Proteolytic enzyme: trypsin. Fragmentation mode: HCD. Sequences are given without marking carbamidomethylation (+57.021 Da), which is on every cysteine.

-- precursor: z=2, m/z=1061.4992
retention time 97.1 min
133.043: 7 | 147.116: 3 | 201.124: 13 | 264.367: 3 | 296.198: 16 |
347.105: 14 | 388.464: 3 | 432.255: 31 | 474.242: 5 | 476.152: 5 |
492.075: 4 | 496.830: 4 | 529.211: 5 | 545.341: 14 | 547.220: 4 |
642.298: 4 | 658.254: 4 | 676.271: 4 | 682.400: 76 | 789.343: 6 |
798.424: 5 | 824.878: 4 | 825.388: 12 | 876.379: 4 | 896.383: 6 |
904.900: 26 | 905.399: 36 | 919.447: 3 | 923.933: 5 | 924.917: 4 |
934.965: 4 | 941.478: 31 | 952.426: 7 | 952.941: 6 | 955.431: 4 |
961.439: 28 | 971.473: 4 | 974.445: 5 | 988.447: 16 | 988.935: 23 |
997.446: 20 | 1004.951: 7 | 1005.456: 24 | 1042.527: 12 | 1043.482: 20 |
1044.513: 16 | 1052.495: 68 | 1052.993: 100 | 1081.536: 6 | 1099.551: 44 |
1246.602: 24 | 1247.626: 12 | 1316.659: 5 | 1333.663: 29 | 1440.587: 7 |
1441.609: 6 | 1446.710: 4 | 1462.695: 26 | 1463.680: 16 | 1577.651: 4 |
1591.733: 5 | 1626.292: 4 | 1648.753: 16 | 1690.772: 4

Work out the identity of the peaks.
y3 432.255
y4 545.341
y5 682.400
y8 941.478
y9 1042.527
y10 1099.551
y11 1246.602
y12 1333.663
y13 1462.695
y14 1591.733
y15 1648.753
y15++ 824.878
y16++ 904.900
y17++ 961.439
y18++ 1004.951
b2 201.124
b4 474.242
b7 789.343
b8 876.379
b14 1440.587
b15 1577.651
b17++ 923.933
b18++ 988.447
y10-H2O 1081.536
y16-NH3++ 896.383
y17-H2O++ 952.426
y17-NH3++ 952.941
b3-H2O 296.198
b6-H2O 642.298
p-H2O++ 1052.495
p-NH3++ 1052.993
imm. C(cam) 133.043
y16++ isotope 905.399

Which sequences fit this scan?
1. LSLCGEESFGTGSDHIREK [secure]